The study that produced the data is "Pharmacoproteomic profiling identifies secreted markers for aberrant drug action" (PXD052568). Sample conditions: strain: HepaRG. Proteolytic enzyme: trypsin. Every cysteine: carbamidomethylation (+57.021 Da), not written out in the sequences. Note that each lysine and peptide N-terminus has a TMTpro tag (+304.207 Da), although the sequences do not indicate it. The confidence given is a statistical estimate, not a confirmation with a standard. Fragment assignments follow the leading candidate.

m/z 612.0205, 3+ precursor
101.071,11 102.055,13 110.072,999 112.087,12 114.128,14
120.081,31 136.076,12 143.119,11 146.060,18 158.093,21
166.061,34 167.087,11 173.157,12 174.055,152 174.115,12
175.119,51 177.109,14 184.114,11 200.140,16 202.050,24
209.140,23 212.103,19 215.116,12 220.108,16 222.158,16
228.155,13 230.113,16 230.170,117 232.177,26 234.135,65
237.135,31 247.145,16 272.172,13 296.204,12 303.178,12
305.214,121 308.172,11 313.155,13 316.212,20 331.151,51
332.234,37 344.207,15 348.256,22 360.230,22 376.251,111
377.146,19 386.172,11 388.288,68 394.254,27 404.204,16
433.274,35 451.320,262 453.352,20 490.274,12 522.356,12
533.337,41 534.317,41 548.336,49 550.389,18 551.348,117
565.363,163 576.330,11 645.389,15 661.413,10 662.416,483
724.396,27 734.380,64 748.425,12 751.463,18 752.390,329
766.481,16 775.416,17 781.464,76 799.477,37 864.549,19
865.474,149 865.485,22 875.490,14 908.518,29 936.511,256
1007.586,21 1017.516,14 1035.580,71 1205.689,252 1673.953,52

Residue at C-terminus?
That is lysine (K).

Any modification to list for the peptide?
Yes. Modification entry: dioxidation on W4.

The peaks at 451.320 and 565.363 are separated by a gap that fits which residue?
Observed difference: 114.043. Matching residue: asparagine (N). Residue mass: 114.043.

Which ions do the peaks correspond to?
ion	m/z
H immonium	110.072
y_3	662.416
b_4	752.390
y_1	451.320
b_6	936.511
y_2	565.363
b_5	865.474
tag ion	305.214
b_1	376.251
y_4-H2O	781.464
b_7	1035.580
b_4-H2O	734.380
y_2-NH3	548.336
b_3	534.317
y_4	799.477
b_2	433.274
internal VH	237.135
a_6	908.518
a_4	724.396
internal VH-CO	209.140
a_1	348.256
a_7	1007.586
internal GTW[+31.9898]	377.146
internal PN	212.103
y_3-NH3	645.389
internal AVH	308.172

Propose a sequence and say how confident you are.
AGTW[+31.9898]LAVHPNK 0.90

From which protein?
Sushi domain-containing protein 2 (SUSD2, Q9UGT4), residues 141 to 151.

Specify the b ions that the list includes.
b1, b2, b3, b4, b5, b6 and b7.